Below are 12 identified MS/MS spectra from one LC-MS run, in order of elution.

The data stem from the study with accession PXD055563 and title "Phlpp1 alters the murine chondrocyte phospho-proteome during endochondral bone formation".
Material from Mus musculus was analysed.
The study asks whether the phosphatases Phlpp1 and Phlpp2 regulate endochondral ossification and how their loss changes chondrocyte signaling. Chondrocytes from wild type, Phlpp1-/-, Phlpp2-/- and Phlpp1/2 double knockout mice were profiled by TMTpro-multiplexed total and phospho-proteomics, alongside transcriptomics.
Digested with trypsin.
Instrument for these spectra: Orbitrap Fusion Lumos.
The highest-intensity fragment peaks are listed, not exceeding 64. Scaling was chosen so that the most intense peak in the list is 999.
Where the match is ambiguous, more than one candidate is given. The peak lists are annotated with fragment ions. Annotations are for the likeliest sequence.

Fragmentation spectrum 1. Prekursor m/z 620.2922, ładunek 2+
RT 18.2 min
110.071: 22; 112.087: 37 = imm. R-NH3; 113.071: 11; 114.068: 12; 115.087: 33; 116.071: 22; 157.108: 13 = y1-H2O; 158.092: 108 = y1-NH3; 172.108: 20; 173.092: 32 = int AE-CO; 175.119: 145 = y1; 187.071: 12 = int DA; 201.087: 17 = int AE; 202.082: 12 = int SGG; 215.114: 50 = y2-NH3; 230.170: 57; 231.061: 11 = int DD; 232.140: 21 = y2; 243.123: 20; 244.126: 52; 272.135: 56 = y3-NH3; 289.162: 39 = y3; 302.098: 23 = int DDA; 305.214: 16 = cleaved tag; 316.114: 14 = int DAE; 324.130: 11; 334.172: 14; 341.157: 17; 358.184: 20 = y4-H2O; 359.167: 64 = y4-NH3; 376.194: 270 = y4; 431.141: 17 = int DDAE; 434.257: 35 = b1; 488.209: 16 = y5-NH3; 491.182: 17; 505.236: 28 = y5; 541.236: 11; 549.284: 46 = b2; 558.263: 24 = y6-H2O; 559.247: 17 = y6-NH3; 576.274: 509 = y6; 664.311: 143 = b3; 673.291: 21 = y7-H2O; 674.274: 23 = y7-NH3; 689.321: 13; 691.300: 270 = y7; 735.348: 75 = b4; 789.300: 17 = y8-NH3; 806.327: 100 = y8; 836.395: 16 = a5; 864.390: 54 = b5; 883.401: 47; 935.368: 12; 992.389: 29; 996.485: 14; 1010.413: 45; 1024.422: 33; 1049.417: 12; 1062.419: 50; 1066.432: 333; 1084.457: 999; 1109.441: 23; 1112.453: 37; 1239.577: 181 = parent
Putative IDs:
  (tmtpro)-EDDAESGGR	99%
Modifications: a TMTpro tag on the N-terminus; Chemical formula: C42[13C]7H79N13[15N]2O22; Precursor mass error: -0.1 ppm; Intensity explained: 56%; Bonds covered: 8 of 8

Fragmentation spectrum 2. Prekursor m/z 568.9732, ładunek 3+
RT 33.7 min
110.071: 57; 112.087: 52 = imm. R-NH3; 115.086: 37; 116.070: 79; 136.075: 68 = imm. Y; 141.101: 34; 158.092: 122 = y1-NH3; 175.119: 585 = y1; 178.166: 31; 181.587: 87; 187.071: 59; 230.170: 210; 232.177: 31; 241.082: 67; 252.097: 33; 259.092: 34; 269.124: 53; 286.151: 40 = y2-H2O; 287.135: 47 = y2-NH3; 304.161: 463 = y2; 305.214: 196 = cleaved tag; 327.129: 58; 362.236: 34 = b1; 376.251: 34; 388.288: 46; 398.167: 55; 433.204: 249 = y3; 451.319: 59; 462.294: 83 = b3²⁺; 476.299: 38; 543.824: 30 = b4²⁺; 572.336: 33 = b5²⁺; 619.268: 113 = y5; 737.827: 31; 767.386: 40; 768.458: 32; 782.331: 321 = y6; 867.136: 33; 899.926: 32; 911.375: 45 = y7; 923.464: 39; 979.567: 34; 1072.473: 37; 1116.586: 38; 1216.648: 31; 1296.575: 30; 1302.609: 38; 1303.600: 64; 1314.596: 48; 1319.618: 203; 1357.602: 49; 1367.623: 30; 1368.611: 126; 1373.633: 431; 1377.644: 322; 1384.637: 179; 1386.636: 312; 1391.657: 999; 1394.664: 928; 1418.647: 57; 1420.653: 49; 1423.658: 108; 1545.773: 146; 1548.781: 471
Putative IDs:
  (tmtpro)-GK(tmtpro)EYGEEER	99%
Modifications: a TMTpro tag on the N-terminus and a TMTpro tag on K2; Chemical formula: C61[13C]14H119N15[15N]4O25; Precursor mass error: +0.1 ppm; Intensity explained: 29%; Bonds covered: 8 of 8

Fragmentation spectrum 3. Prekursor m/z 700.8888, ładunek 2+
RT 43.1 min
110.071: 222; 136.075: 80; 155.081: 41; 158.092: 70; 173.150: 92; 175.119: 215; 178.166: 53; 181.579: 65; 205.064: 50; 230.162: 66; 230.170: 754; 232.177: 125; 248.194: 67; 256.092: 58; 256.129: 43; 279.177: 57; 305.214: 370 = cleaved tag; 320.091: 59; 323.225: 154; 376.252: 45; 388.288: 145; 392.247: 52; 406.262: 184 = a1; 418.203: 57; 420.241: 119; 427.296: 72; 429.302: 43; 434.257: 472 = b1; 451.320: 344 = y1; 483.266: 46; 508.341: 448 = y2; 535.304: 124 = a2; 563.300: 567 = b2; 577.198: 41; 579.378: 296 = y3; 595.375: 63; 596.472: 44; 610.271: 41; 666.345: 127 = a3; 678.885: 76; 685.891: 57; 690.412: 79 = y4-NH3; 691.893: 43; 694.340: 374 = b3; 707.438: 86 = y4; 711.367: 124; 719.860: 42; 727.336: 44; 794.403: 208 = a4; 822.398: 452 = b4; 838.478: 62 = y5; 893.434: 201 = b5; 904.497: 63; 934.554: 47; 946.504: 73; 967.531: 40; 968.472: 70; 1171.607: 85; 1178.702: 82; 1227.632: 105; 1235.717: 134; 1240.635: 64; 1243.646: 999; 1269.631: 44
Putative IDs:
  (tmtpro)-EEMQAGK(tmtpro)	99%
Modifications: a TMTpro tag on the N-terminus and a TMTpro tag on K7; Chemical formula: C47[13C]14H103N11[15N]4O19S; Precursor mass error: +0.3 ppm; Intensity explained: 46%; Bonds covered: 6 of 6

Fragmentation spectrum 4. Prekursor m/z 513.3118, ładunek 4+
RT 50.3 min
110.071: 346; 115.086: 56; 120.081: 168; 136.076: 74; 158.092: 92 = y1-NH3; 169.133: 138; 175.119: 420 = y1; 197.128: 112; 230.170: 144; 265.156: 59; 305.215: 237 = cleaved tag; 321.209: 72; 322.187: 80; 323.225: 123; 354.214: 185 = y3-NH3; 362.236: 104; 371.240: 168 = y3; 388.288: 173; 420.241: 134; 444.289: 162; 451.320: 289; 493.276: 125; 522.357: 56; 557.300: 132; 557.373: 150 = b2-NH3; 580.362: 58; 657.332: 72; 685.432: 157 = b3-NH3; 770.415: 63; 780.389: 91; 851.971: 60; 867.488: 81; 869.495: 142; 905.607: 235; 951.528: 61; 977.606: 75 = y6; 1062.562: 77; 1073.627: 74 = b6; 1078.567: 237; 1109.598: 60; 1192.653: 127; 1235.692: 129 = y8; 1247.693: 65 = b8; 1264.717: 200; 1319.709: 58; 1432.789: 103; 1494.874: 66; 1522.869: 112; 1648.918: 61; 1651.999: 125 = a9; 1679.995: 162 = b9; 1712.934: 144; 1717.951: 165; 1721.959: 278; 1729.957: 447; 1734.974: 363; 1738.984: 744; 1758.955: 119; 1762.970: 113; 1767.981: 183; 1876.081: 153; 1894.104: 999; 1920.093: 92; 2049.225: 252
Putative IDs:
  (tmtpro)-RLQIEESSK(tmtpro)PVR	90%
Modifications: a TMTpro tag on the N-terminus and a TMTpro tag on K9; Chemical formula: C77[13C]14H158N22[15N]4O26; Precursor mass error: -0.5 ppm; Intensity explained: 19%; Bonds covered: 5 of 11

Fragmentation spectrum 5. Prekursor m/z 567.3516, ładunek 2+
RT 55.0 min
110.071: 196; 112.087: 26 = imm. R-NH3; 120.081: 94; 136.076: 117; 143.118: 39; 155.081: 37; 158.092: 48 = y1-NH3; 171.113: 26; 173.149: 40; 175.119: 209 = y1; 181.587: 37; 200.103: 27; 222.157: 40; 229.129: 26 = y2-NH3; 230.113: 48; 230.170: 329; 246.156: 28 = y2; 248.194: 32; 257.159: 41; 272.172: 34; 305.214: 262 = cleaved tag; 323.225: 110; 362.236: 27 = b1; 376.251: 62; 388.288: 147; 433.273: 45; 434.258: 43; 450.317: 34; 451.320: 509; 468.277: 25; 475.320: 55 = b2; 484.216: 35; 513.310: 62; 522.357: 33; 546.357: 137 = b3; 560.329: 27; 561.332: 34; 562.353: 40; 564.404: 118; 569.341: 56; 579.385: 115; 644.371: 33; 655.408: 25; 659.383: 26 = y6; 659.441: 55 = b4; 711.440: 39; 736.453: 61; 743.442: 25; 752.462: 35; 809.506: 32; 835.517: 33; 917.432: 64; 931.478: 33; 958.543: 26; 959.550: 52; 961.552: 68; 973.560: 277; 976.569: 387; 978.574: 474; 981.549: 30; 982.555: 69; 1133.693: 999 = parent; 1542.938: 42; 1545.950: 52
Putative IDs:
  (tmtpro)-GIALTQAR	90%
Modifications: a TMTpro tag on the N-terminus; Chemical formula: C43[13C]7H89N13[15N]2O14; Precursor mass error: -0.2 ppm; Intensity explained: 30%; Bonds covered: 6 of 7

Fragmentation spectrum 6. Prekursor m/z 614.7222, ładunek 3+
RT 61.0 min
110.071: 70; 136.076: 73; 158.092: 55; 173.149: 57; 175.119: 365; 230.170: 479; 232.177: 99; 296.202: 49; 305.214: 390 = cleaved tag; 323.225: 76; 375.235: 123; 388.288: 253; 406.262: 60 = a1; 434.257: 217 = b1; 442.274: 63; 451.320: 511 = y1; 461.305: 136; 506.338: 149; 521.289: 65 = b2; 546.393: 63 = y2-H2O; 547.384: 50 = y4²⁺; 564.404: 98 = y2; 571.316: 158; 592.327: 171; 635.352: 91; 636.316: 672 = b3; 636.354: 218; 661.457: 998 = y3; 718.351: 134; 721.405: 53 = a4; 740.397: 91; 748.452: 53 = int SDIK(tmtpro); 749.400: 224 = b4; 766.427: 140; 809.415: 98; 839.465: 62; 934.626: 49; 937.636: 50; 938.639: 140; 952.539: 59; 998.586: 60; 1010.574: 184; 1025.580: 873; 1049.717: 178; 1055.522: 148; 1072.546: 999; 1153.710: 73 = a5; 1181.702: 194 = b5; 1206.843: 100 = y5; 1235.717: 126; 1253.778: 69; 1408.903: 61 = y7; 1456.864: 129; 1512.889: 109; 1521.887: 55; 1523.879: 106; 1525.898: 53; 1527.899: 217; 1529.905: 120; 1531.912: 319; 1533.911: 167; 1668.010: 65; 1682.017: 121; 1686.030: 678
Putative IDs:
  (tmtpro)-ESDIK(tmtpro)PLK(tmtpro)	99%
Modifications: a TMTpro tag on the N-terminus, a TMTpro tag on K5 and a TMTpro tag on K8; Chemical formula: C65[13C]21H147N13[15N]6O23; Precursor mass error: +0.2 ppm; Intensity explained: 32%; Bonds covered: 7 of 7

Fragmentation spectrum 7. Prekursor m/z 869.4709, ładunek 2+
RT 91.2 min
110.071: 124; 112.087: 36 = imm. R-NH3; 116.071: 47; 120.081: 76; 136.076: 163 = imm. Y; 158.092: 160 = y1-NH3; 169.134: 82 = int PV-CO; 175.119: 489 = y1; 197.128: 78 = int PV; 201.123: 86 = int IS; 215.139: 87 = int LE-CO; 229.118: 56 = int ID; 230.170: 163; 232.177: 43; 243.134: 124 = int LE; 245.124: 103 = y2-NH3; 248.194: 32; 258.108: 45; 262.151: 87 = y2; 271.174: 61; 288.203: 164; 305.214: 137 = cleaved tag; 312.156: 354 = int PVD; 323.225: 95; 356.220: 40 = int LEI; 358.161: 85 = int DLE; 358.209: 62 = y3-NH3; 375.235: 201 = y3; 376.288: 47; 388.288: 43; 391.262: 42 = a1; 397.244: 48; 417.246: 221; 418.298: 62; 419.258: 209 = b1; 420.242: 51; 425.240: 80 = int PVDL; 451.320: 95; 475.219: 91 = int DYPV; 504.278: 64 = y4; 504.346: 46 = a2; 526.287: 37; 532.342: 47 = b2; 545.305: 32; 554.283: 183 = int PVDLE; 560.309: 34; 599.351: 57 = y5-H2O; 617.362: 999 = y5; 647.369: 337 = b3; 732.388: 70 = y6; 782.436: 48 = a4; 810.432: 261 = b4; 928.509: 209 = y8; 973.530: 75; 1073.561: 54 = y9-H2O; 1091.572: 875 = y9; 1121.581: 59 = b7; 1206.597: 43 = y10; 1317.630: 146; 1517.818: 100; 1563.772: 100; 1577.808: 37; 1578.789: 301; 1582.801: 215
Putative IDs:
  (tmtpro)-NIDYPVDLEISR	99%
Modifications: a TMTpro tag on the N-terminus; Chemical formula: C71[13C]7H125N17[15N]2O25; Precursor mass error: +0.2 ppm; Intensity explained: 71%; Bonds covered: 10 of 11

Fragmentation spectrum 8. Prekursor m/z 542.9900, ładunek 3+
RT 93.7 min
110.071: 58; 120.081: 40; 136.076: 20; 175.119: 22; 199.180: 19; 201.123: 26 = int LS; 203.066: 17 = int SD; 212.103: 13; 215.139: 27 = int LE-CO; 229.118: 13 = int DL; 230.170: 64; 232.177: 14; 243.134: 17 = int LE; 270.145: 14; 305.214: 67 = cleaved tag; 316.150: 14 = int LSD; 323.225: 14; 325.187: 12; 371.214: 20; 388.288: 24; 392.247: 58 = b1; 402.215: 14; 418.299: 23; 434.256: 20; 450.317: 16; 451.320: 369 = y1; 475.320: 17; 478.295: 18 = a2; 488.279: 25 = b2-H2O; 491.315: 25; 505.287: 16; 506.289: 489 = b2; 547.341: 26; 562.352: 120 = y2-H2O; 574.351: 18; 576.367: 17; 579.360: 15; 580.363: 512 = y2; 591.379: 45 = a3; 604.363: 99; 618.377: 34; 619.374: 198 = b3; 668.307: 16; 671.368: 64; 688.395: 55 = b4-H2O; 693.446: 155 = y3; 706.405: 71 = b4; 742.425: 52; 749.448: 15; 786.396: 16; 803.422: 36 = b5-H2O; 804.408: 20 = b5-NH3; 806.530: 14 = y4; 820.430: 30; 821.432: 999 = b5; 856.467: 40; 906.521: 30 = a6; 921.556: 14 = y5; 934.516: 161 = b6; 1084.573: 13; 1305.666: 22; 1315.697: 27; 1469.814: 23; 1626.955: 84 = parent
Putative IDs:
  (tmtpro)-SNLSDLLEK(tmtpro)	99%
Modifications: a TMTpro tag on the N-terminus and a TMTpro tag on K9; Chemical formula: C59[13C]14H125N13[15N]4O23; Precursor mass error: -0.2 ppm; Intensity explained: 79%; Bonds covered: 8 of 8

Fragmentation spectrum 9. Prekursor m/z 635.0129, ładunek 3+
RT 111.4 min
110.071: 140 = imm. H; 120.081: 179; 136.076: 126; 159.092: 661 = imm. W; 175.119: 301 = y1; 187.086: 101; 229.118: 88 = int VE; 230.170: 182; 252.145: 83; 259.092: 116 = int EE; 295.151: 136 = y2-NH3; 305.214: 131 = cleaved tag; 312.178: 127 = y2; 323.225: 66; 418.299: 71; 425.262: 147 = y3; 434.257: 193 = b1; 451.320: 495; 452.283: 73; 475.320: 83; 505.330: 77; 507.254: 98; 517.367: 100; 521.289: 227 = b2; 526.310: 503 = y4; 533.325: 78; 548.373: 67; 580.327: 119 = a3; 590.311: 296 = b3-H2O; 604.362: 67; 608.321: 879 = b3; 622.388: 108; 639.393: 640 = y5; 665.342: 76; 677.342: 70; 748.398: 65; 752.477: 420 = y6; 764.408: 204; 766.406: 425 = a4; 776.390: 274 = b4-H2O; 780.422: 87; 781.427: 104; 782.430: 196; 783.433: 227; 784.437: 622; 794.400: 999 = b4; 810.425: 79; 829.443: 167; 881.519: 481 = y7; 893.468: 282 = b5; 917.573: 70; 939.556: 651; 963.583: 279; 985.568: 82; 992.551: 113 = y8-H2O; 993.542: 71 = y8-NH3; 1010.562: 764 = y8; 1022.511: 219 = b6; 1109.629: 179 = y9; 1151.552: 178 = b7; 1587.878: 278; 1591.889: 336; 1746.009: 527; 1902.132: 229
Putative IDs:
  (tmtpro)-ESSWVEELLTLHR	99%
Modifications: a TMTpro tag on the N-terminus; Chemical formula: C79[13C]7H136N20[15N]2O26; Precursor mass error: -0.2 ppm; Intensity explained: 59%; Bonds covered: 12 of 12

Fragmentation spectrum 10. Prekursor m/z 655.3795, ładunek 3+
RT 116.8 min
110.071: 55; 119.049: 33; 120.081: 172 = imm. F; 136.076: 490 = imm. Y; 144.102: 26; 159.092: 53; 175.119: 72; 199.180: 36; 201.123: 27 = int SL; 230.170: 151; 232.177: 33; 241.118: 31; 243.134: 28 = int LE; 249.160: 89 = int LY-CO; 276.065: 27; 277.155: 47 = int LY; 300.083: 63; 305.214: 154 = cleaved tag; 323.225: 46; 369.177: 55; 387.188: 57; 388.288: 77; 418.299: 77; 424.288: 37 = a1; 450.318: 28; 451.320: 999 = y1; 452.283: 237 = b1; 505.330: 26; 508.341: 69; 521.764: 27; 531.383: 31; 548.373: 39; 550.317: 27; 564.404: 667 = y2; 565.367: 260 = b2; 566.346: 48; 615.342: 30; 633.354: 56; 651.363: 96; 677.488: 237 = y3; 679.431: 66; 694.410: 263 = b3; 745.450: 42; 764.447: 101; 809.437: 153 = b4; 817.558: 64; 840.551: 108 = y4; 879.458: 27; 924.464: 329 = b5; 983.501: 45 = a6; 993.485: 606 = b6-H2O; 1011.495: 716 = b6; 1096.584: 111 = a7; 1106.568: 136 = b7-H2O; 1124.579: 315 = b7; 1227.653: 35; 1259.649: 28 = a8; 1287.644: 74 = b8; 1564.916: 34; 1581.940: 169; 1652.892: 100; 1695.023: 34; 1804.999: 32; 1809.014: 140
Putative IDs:
  (tmtpro)-FLEDDSLYLLK(tmtpro)	99%
Modifications: a TMTpro tag on the N-terminus and a TMTpro tag on K11; Chemical formula: C80[13C]14H148N14[15N]4O26; Precursor mass error: +0.2 ppm; Intensity explained: 74%; Bonds covered: 10 of 10

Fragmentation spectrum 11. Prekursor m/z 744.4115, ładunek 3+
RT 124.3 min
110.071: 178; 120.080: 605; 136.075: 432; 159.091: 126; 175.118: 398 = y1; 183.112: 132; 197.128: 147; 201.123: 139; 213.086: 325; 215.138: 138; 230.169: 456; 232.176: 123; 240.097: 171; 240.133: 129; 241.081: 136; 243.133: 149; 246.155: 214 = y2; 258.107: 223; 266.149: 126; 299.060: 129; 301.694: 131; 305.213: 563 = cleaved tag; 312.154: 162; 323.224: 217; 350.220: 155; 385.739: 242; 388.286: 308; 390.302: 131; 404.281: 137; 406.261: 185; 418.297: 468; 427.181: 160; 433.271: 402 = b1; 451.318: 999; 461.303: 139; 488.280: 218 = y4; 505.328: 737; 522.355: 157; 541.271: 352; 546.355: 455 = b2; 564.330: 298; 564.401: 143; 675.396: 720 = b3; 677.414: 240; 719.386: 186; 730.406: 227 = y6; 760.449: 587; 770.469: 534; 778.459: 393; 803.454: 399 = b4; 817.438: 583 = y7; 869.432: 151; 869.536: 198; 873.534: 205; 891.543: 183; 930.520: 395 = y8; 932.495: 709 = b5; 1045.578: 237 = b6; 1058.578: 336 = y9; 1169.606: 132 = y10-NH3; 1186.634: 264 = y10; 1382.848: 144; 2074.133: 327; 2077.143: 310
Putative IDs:
  (tmtpro)-QLEQELQQLSLELEAR	99%
Modifications: a TMTpro tag on the N-terminus; Chemical formula: C90[13C]7H164N24[15N]2O33; Precursor mass error: -0.1 ppm; Intensity explained: 33%; Bonds covered: 13 of 15

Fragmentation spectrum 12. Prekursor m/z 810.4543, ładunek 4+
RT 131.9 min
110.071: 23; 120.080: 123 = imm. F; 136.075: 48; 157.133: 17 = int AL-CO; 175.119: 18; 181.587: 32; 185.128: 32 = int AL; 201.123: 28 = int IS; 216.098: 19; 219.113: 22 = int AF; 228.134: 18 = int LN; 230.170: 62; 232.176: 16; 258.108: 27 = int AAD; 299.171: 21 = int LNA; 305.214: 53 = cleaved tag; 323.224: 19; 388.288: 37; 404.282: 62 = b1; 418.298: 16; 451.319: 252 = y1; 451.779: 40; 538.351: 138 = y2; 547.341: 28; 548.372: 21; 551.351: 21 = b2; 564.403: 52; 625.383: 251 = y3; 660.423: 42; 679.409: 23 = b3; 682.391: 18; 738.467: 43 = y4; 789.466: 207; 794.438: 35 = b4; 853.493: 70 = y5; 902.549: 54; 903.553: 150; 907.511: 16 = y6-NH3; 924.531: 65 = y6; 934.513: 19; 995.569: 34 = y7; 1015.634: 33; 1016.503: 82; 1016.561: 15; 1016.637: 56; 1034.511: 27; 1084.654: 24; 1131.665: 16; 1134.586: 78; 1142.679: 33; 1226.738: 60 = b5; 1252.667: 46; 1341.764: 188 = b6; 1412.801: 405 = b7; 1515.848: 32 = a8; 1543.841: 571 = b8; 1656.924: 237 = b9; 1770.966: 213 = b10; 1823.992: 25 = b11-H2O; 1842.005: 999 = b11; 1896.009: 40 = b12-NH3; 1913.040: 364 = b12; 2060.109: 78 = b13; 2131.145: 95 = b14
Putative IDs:
  (tmtpro)-VFQDK(tmtpro)DAMLNAAFALAADISSK(tmtpro)	99%
Modifications: a TMTpro tag on the N-terminus, a TMTpro tag on K5 and a TMTpro tag on K22; Chemical formula: C127[13C]21H239N29[15N]6O42S; Precursor mass error: -0.3 ppm; Intensity explained: 78%; Bonds covered: 21 of 21